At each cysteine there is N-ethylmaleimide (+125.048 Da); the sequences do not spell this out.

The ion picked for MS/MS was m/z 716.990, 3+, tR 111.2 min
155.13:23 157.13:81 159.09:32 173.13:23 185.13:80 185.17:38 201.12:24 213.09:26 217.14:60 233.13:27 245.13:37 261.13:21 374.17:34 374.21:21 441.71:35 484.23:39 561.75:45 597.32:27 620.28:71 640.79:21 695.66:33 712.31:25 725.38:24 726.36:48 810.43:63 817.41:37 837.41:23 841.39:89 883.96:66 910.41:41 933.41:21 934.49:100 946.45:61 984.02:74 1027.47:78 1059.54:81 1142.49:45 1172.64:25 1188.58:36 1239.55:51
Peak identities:
* 155.13 = y1
* 484.23 = y3
* 597.32 = y4
* 726.36 = y5
* 841.39 = y6
* 1027.47 = y7
* 1142.49 = y8
* 1239.55 = y9
* 620.28 = y9^2+
* 933.41 = y13^2+
* 910.41 = b6
* 561.75 = b8^2+
* 712.31 = b10^2+
* 695.66 = precursor-CH4SO^3+
* 159.09 = immonium W
Proposed sequence: M[Oxidation]K[Label:13C(6)15N(2)]DK[Label:13C(6)15N(2)]CFPDWDEICTK[Label:13C(6)15N(2)]
ID confidence: 0.99
Alternatives: none
Chemical formula: C75[13C]18H137N15[15N]6O30S3; Monoisotopic mass: 2147.9428 Da; Backbone bonds with an ion: 9 of 14; Order not shown by the fragments: M1-K2, D3-F6, C13-T14

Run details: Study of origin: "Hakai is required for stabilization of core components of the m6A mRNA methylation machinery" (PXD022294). Sample species: Drosophila melanogaster. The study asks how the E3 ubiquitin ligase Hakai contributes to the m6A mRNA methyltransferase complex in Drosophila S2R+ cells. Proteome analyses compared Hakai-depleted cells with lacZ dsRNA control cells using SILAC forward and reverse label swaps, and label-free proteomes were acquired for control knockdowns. Conditions of this sample: strain: S2R+; material: cells; silac mix: Hakai knockdown (heavy) vs lacZ control knockdown (light), forward. Digestion protease: trypsin. Instrument and fragmentation method: Q Exactive Plus, HCD.